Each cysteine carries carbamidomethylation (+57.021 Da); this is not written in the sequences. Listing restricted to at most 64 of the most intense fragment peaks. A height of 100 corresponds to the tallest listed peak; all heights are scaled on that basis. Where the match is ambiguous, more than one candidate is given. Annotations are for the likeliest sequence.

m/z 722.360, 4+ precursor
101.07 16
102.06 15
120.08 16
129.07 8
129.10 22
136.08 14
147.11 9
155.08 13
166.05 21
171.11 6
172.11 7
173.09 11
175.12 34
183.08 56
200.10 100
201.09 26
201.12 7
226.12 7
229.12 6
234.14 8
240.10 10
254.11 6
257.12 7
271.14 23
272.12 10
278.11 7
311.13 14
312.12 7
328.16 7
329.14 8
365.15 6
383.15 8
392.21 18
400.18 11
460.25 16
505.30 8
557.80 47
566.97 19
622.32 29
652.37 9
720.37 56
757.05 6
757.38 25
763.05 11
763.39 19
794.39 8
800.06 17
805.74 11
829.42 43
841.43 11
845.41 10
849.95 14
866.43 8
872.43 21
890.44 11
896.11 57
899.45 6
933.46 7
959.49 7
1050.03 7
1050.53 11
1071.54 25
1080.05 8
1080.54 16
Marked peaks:
y1 +R 175.12
y4 +VGE 460.25
y8 845.41
y10²⁺ +LR 557.80
y11²⁺ +E 622.32
y15²⁺ 849.95
y15³⁺ 566.97
y19²⁺ 1080.05
y19³⁺ 720.37
y20³⁺ +Q 763.05
y21³⁺ +Q 805.74
y22³⁺ +A 829.42
y23³⁺ +E 872.43
y24³⁺ +A 896.11
b2 +AQ 200.10
b3 +A 271.14
b4 +E 400.18
y15-NH3²⁺ 841.43
y19-NH3²⁺ 1071.54
b2-NH3 183.08
b3-NH3 254.11
b4-NH3 383.15
a2 172.11
internal GA 129.07
internal AE-CO 173.09
internal AE 201.09
internal EV-CO 201.12
internal QP 226.12
internal EV 229.12
internal QQ 257.12
internal QAE-H2O 311.13
internal AQQ 328.16
internal QAE 329.14
immonium Q 101.07
immonium E 102.06
immonium F 120.08
y20³⁺ iso1 763.39
y19²⁺ iso1 1080.54
Suggested sequence: AQAEAQQPTFDALRDELRGAQEVGER as its M+1 isotope, probability 90%
Calculated monoisotopic mass: 2884.4064 Da
Explained intensity: 74%
Cleavages seen: 12 of 25
Protein: Plectin (PLEC, Q15149)
Location: 1274-1299
Protein's organism: Homo sapiens

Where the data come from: Source species: Homo sapiens. Experimental condition: material: peripheral blood mononuclear cells; treatment: untreated control; extract: nuclear proteins; method: Q Exactive LC-MS/MS. The digestion used trypsin. These are HCD spectra.